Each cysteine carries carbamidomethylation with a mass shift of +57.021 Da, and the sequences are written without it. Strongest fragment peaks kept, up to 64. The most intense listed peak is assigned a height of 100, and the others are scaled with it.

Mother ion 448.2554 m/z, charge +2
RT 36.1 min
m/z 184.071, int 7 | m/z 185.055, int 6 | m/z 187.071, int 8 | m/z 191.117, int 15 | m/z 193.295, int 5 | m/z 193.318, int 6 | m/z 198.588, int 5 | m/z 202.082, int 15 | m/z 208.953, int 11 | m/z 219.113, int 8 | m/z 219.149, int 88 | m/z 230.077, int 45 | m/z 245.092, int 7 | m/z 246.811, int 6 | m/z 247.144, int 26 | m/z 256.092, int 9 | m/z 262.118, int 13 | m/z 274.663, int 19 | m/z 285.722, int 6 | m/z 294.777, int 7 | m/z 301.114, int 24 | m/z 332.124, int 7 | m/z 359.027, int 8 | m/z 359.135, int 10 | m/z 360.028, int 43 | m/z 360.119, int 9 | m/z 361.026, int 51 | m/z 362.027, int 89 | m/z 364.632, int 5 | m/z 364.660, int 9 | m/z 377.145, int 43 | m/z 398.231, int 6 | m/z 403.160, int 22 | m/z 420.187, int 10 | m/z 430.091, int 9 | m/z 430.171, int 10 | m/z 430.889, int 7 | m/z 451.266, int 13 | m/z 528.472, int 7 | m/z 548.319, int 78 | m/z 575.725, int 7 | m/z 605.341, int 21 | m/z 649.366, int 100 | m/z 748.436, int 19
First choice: FVTPYLR
Estimated confidence: near certain
Molecular formula: C44H66N10O10
Theoretical neutral mass: 894.4963 Da
Error: -0.1 ppm
Backbone bonds with an ion: 4 of 6
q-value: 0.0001
Protein match: Carboxypeptidase (CTHT_0063260, G0SEC5)
Taxon: Chaetomium thermophilum
Explained peaks:
m/z 451.266: y3
m/z 548.319: y4
m/z 274.663: y4²⁺
m/z 649.366: y5
m/z 748.436: y6
m/z 247.144: b2
m/z 219.149: a2

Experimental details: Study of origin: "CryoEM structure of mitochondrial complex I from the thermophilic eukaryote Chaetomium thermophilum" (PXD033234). The sample was sourced from Thermochaetoides thermophila. The sample: material: purified mitochondrial complex I. Digest: trypsin. For these measurements the instrument was Orbitrap Fusion Lumos and fragmentation was done by HCD.